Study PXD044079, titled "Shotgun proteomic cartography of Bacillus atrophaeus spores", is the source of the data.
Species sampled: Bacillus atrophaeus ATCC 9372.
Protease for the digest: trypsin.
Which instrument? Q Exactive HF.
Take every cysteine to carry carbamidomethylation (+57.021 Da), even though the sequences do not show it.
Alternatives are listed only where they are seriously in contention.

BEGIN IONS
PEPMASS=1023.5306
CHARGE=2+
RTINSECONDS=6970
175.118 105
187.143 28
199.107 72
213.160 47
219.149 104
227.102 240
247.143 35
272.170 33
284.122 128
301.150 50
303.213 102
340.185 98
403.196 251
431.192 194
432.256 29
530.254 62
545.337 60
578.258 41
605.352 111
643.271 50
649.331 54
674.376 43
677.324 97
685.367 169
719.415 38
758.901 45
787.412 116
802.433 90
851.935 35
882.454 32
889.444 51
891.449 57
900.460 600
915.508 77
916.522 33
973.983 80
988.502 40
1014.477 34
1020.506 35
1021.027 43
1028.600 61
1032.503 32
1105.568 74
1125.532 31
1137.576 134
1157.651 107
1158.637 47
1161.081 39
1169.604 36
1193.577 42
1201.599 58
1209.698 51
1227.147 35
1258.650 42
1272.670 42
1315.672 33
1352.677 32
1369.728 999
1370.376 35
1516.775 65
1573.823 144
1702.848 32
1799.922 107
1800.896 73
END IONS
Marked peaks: 175.118: y1; 199.107: internal-PE-CO; 219.149: a2; 227.102: internal-PE; 247.143: b2; 284.122: internal-PEG; 303.213: y2; 431.192: internal-FPEG; 432.256: y3; 530.254: b5; 545.337: y4; 643.271: internal-PEGFPD; 649.331: a6; 674.376: y5; 677.324: b6; 685.367: y11++; 758.901: y12++; 787.412: y13++; 802.433: y6; 851.935: y14++; 891.449: y15-H2O++; 900.460: y15++; 915.508: y7; 973.983: y16++; 1028.600: y8; 1157.651: y9; 1272.670: y10; 1352.677: y11-NH3; 1369.728: y11; 1516.775: y12; 1573.823: y13; 1702.848: y14; 1799.922: y15
Putative peptide: VFPEGFPDELIQELEKR
Est. probability: 0.99
Close rivals: none
Theoretical neutral mass: 2045.0470 Da
Precursor error: -0.2 ppm
Matched intensity: 71%
Backbone bonds with an ion: 16 of 16
Source protein: Phosphopentomutase (deoB, A0ABN3ZCT4)
Residues: 105-121
Precursor neutral mass: 2045.047 Da